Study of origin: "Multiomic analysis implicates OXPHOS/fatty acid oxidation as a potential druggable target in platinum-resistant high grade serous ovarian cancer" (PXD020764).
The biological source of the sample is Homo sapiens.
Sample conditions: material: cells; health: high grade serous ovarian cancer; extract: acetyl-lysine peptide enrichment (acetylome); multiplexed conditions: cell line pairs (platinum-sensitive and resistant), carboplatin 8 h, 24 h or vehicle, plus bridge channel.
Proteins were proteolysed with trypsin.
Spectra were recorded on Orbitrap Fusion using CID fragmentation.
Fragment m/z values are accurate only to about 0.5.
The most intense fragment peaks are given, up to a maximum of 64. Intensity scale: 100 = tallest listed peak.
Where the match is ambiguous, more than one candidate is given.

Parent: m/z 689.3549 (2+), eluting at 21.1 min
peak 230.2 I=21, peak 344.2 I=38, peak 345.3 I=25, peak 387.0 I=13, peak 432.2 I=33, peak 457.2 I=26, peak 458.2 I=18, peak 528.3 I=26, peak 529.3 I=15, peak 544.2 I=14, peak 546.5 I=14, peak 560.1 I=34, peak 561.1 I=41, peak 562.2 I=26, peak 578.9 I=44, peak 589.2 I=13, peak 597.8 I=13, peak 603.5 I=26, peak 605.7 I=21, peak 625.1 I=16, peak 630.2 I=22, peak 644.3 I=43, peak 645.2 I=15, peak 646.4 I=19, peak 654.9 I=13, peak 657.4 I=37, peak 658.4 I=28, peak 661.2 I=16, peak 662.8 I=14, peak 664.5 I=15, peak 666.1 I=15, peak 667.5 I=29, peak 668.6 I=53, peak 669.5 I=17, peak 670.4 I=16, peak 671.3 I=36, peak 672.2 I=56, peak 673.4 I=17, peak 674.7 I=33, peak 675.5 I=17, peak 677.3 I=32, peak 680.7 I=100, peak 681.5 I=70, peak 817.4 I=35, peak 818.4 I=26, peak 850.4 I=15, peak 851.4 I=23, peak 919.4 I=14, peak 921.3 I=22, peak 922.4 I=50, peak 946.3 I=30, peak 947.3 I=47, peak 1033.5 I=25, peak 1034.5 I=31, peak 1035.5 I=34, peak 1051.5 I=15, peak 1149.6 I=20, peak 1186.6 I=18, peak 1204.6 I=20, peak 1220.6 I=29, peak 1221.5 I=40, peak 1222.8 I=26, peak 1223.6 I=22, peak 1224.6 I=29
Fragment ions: 344.2 -> b1 | 432.2 -> y3 | 457.2 -> b2 | 528.3 -> b3 | 544.2 -> y4-NH3 | 671.3 -> b4-NH3 | 680.7 -> precursor-H2O++ | 817.4 -> b5 | 850.4 -> y6 | 921.3 -> y7 | 946.3 -> b6 | 1033.5 -> b7 | 1034.5 -> y8 | 1186.6 -> b8-NH3
Peptide call: (tmt)-NLAC(cam)EESK(ac)R
Reliability: 98%
PTMs: a TMT 6/10/11-plex tag on the N-terminus, carbamidomethylation on C4 and acetylation on K8
Molecular formula: C53[13C]4H97N16[15N]O20S
Calculated mass: 1376.6921 Da
Precursor mass error: +2.3 ppm
Bond coverage: 6 of 8
Species: Homo sapiens
Neutral mass: 1376.695 Da